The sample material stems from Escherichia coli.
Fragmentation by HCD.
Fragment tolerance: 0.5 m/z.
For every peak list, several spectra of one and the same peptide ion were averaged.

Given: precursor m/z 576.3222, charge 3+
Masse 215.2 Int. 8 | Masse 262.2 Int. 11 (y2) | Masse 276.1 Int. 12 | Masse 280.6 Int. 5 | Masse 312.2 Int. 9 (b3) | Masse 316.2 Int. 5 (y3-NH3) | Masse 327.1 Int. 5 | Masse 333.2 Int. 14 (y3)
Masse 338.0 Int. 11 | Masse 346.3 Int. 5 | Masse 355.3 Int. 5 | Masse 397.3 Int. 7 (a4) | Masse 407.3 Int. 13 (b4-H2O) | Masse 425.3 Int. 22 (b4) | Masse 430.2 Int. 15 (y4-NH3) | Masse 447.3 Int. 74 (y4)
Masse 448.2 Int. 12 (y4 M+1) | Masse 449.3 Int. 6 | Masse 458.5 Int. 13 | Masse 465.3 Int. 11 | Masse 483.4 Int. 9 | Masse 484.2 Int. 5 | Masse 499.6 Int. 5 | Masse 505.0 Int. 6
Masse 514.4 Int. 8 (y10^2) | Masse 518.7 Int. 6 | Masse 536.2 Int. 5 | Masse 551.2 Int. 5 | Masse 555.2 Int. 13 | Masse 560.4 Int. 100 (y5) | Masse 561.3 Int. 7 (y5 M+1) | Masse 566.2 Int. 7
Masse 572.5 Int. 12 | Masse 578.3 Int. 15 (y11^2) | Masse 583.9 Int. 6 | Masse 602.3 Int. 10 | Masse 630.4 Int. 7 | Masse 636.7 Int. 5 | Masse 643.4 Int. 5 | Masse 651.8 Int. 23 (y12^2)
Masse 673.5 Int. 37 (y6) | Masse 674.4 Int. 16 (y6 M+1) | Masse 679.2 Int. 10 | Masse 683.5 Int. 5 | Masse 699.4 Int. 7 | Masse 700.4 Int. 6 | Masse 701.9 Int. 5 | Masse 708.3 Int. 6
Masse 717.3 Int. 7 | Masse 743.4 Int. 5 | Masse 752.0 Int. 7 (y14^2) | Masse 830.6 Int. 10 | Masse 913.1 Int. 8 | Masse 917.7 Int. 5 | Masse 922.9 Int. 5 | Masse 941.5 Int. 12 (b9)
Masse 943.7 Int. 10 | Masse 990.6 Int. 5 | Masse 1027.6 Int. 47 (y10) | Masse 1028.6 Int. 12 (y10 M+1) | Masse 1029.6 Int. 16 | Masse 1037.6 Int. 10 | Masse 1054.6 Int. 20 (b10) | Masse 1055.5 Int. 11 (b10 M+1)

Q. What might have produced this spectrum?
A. E[-18.0106]ISLM[+15.9949]KPGSLLINASR
Conf.: 99%

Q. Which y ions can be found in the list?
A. y2, y3, y4, y5, y6, y10, y11, y12 and y14.